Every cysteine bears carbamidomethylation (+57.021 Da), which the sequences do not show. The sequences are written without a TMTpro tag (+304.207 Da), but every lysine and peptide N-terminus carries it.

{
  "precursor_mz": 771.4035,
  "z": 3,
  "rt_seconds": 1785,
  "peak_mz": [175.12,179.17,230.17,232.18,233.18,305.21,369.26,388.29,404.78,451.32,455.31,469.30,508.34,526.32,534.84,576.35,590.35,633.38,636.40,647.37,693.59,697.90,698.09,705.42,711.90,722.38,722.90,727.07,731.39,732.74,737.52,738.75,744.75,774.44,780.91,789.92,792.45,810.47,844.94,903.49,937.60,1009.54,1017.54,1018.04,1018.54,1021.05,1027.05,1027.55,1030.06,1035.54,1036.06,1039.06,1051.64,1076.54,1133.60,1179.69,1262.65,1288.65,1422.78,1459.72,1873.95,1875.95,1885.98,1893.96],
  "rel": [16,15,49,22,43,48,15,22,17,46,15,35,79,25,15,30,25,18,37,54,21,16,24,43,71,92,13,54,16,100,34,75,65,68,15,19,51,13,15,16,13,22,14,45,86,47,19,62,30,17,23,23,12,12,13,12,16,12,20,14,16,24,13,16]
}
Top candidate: KAENQNESS[Phospho]QGK
Confidence: high
Lower-ranked matches: KAENQNES[Phospho]SQGK (very low)
The fragments leave the site open.
Calculated mass: 2311.1991 Da; Mass error: -4.5 ppm; Cleavages seen: 10 of 11; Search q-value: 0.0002; Protein: Serine/threonine-protein kinase tousled-like 1 (TLK1, Q9UKI8); Position in protein: 126-137; Observed mass: 2311.189 Da; Order taken from the database: S8-S9
Peaks accounted for, assuming the first:
508.34 → y2+
738.75 → prec-H3PO4+++
711.90 → b7++
647.37 → b6++
792.45 → y5-H3PO4+
305.21 → whole tag
451.32 → y1+
705.42 → y4-H3PO4+
636.40 → y3+
469.30 → b3++
737.52 → b1+
590.35 → b5++
526.32 → b4++
1422.78 → b7+
789.92 → b9-H3PO4++
1035.54 → y7-H3PO4+
404.78 → b2++
369.26 → b1++
937.60 → b3+
1051.64 → b4+
1179.69 → b5+

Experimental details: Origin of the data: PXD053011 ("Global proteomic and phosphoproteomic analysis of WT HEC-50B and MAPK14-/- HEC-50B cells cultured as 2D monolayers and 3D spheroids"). Sample organism: Homo sapiens. Enzymatic digestion was performed using trypsin. Fragmentation by HCD; spectra measured on Orbitrap Exploris 480.